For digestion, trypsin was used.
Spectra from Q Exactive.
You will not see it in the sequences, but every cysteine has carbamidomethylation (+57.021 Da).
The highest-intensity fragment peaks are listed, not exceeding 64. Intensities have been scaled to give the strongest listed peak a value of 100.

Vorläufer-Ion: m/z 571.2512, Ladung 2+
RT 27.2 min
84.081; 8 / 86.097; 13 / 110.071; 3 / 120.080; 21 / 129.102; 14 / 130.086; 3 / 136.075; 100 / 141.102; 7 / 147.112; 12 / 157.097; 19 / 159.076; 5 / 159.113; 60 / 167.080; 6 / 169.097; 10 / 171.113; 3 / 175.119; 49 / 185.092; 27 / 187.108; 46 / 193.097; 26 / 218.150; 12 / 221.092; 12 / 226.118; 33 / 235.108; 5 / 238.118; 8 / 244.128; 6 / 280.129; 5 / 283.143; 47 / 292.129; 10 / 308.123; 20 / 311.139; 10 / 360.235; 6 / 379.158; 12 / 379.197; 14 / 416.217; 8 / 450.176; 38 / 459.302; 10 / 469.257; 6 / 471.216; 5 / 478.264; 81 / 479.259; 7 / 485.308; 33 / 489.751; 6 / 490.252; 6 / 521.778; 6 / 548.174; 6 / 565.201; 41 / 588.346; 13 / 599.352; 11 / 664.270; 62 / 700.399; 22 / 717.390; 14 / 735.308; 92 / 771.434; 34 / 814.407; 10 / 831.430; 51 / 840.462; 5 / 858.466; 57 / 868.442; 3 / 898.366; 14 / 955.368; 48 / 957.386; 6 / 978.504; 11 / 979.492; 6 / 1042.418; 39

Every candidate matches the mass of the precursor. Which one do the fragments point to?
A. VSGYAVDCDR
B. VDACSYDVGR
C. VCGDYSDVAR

A: VSGYAVDCDR.

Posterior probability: 0.99
Matched peaks: [(136.075, "Imm-Y"), (159.113, "a2"), (169.097, "b2-H2O"), (171.113, "internal AV"), (175.119, "y1"), (187.108, "b2"), (193.097, "internal GY-CO"), (221.092, "internal GY"), (226.118, "b3-H2O"), (235.108, "internal YA"), (244.128, "b3"), (292.129, "internal GYA"), (308.123, "internal SGY"), (379.158, "internal SGYA"), (450.176, "y3"), (548.174, "y4-NH3"), (565.201, "y4"), (664.270, "y5"), (735.308, "y6"), (898.366, "y7"), (1042.418, "y9")]